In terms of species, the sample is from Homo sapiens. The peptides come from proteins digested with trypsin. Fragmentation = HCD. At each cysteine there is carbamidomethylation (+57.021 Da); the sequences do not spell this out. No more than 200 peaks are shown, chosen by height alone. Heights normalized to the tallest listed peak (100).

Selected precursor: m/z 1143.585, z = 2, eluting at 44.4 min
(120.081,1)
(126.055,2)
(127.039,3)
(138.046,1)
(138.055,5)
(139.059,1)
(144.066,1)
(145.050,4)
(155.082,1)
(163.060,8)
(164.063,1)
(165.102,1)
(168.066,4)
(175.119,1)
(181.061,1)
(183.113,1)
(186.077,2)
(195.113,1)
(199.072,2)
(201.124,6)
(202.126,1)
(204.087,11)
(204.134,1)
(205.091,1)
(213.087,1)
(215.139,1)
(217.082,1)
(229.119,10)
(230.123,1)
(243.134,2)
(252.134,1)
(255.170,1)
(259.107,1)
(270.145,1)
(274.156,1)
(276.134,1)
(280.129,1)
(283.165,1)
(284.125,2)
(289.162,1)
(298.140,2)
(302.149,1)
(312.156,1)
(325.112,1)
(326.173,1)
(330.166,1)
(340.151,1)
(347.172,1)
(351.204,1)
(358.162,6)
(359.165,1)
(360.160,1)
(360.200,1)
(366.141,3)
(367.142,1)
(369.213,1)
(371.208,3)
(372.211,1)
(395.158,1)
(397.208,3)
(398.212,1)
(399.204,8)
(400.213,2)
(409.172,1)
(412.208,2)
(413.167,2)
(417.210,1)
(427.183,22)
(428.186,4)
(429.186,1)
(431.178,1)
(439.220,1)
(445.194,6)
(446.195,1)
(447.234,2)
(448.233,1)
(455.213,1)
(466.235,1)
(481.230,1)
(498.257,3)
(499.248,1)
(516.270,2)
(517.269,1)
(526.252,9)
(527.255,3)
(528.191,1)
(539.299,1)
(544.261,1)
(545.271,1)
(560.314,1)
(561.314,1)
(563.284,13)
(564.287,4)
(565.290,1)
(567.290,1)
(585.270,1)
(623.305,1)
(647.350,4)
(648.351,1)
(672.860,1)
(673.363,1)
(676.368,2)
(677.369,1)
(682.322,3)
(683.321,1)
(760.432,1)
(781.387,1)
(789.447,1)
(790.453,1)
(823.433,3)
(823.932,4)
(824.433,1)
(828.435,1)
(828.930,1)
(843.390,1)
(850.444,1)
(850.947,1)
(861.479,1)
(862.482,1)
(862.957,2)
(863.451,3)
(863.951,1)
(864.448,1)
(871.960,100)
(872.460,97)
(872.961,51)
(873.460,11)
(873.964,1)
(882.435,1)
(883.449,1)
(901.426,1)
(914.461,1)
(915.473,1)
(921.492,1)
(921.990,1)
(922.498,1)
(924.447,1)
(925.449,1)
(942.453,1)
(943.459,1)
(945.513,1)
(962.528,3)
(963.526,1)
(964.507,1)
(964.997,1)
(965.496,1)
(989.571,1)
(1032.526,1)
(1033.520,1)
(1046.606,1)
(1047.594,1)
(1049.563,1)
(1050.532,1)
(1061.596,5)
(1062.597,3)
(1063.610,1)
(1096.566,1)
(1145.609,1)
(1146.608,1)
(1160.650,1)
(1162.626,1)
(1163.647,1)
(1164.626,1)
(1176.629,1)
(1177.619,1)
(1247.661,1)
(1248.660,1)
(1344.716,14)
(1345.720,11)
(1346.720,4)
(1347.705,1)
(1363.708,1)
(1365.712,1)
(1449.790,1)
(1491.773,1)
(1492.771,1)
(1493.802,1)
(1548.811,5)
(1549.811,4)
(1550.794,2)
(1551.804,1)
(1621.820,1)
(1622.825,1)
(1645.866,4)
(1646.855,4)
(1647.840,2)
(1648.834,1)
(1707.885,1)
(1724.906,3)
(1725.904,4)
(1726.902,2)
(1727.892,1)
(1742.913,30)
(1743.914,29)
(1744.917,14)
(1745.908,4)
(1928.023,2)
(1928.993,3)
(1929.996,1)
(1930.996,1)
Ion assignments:
120.081 → immonium F
155.082 → internal PG
175.119 → y(1)
195.113 → internal PP
199.072 → internal ES-H2O
201.124 → a(2)
202.126 → a(2) M+1
215.139 → internal TL
217.082 → internal ES
229.119 → b(2)
230.123 → b(2) M+1
243.134 → internal LE
252.134 → internal PPG
284.125 → internal PAN[+0.9840]
289.162 → y(2)
302.149 → internal PGF
330.166 → a(3)
340.151 → b(3)-H2O
351.204 → internal VPPG
358.162 → b(3)
359.165 → b(3) M+1
360.200 → y(3)
399.204 → internal PPGF
427.183 → b(4)-H2O
428.186 → b(4)-H2O M+1
429.186 → b(4)-H2O M+2
445.194 → b(4)
446.195 → b(4) M+1
447.234 → y(4)
516.270 → a(5)
517.269 → a(5) M+1
526.252 → b(5)-H2O
527.255 → b(5)-H2O M+1
544.261 → b(5)
560.314 → y(5)
561.314 → y(5) M+1
567.290 → internal PPGFPA
585.270 → internal PGFPAN[+0.9840]
623.305 → b(6)-H2O
647.350 → y(6)
648.351 → y(6) M+1
672.860 → y(13)++
673.363 → y(13)++ M+1
760.432 → y(7)
823.433 → y(16)++
823.932 → y(16)++ M+1
824.433 → y(16)++ M+2
861.479 → y(8)
862.482 → y(8) M+1
862.957 → y(17)-H2O++
863.451 → y(17)-NH3++
863.951 → y(17)-NH3++ M+1
864.448 → y(17)-NH3++ M+2
871.960 → y(17)++
872.460 → y(17)++ M+1
872.961 → y(17)++ M+2
873.460 → y(17)++ M+3
914.461 → a(9)
921.492 → y(18)++
921.990 → y(18)++ M+1
922.498 → y(18)++ M+2
924.447 → b(9)-H2O
925.449 → b(9)-H2O M+1
942.453 → b(9)
943.459 → b(9) M+1
945.513 → y(9)-NH3
962.528 → y(9)
963.526 → y(9) M+1
1061.596 → y(10)
1062.597 → y(10) M+1
1176.629 → y(11)
1247.661 → y(12)
1248.660 → y(12) M+1
1344.716 → y(13)
1345.720 → y(13) M+1
1346.720 → y(13) M+2
1491.773 → y(14)
1492.771 → y(14) M+1
1548.811 → y(15)
1549.811 → y(15) M+1
1621.820 → b(16)-H2O
1622.825 → b(16)-H2O M+1
1645.866 → y(16)
1646.855 → y(16) M+1
1724.906 → y(17)-H2O
1725.904 → y(17)-H2O M+1
1726.902 → y(17)-H2O M+2
1727.892 → y(17)-H2O M+3
1742.913 → y(17)
1743.914 → y(17) M+1
1744.917 → y(17) M+2
1745.908 → y(17) M+3
1928.993 → y(19)
1929.996 → y(19) M+1
1930.996 → y(19) M+2
Hits:
#1 DLESVPPGFPAN[+0.9840]VTTLSLSANR - 99%
Modifications: deamidation on N12
Source protein: Immunoglobulin superfamily containing leucine-rich repeat protein (ISLR, O14498)
Location: 40-61
Organism: Homo sapiens
Observed mass: 2285.155 Da
Order not fixed by the main ion series: D1-L2